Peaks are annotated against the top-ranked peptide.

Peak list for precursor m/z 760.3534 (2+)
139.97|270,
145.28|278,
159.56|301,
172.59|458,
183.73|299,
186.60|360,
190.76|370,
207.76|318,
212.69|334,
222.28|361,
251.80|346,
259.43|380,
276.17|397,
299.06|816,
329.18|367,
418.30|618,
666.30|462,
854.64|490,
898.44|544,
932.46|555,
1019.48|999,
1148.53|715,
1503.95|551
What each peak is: 932.46 -> y8 | 1019.48 -> y9 | 1148.53 -> y10
Candidates, best first:
  EEIESEDGEILEK | 0.90
Mods: none
Mass error: -1.0 ppm
Bond coverage: 3 of 12
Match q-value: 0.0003

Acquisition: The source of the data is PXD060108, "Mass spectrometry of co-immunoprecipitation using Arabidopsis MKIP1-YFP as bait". Sample from Arabidopsis thaliana. Digested with trypsin. Instrument for these spectra: Q Exactive. The peak lists were processed by MaxQuant, which moves fragments of known charge to their 1+ m/z.